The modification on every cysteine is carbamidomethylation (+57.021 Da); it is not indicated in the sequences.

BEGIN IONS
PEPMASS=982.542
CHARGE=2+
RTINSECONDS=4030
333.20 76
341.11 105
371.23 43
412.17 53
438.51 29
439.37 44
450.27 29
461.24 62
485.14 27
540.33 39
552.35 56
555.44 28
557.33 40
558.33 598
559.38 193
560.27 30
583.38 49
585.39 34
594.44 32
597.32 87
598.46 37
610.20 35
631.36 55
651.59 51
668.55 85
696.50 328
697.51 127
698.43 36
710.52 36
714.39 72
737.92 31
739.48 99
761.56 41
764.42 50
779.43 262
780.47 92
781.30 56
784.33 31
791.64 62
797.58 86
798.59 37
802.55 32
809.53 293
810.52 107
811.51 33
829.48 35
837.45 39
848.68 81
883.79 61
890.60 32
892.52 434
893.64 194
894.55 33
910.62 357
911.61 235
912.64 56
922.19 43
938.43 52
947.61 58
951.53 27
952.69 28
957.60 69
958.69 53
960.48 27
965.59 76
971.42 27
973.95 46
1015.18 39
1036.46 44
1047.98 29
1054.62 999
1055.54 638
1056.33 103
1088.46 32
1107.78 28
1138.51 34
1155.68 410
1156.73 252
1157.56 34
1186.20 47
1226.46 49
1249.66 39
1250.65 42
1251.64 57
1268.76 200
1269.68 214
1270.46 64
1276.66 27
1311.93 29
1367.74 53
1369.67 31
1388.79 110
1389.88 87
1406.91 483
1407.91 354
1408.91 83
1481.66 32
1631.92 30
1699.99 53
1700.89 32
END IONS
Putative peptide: LLGAELVLTPGADGVPGAN(deam)AK
Certainty: favoured, 80%
Not ruled out: something unlisted (outside chance, 20%)
Assignments: 333.20 is y3; 461.24 is y5; 558.33 is y6; 714.39 is y8; 829.48 is y9; 957.60 is y11; 1054.62 is y12; 1155.68 is y13; 1268.76 is y14; 1367.74 is y15; 597.32 is b6; 696.50 is b7; 809.53 is b8; 910.62 is b9; 1406.91 is b15; 1631.92 is b18; 540.33 is y6-H2O; 1138.51 is y13-NH3; 1251.64 is y14-NH3; 791.64 is b8-H2O; 892.52 is b9-H2O; 1388.79 is b15-H2O; 668.55 is a7; 1107.78 is a12; 559.38 is y6 isotope; 598.46 is b6 isotope; 697.51 is b7 isotope; 810.52 is b8 isotope; 893.64 is b9-H2O isotope; 911.61 is b9 isotope; 958.69 is y11 isotope; 1055.54 is y12 isotope; 1156.73 is y13 isotope; 1389.88 is b15-H2O isotope; 1407.91 is b15 isotope

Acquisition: Sample organism: Cutibacterium granulosum DSM 20700. Protein digestion was performed with trypsin. The instrument in this experiment was Orbitrap Fusion Lumos; ions were fragmented by CID. Low-resolution MS/MS; allow 0.5 m/z on fragment masses.